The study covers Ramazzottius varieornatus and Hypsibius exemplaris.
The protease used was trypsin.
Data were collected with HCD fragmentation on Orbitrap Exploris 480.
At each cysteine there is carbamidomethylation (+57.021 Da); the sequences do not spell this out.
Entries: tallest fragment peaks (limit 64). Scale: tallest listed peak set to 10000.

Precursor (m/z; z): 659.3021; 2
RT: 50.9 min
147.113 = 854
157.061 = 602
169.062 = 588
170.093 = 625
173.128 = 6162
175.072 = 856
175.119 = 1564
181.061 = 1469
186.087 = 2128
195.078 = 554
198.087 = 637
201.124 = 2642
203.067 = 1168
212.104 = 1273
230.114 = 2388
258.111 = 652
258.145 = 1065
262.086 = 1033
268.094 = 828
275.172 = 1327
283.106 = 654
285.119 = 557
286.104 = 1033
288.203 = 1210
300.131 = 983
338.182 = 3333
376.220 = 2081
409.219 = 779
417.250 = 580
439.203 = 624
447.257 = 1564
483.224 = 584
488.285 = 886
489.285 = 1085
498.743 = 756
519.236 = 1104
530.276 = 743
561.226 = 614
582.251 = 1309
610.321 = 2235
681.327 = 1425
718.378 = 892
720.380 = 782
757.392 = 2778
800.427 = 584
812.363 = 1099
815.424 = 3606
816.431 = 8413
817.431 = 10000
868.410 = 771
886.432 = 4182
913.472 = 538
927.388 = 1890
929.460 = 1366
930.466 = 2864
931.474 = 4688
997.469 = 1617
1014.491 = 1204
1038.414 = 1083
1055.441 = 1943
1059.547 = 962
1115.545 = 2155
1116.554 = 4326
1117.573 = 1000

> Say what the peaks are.
147.113 y1 +K
275.172 y2 +Q
376.220 y3 +T
447.257 y4 +A
610.321 y5 +Y
757.392 y6 +F
886.432 y7 +E
1014.491 y8 +Q
1115.545 y9 +T
203.067 b2 +DS
258.145 y2-NH3
997.469 y8-NH3
498.743 y8-H2O++
286.104 b3-H2O
175.072 a2
483.224 internal-FYAT

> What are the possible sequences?
DSTQEFYATQK 99%

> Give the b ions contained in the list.
b2.

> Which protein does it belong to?
Endoplasmin (BV898_01780, A0A1W0X9N6, Hypsibius exemplaris), residues 679 to 689.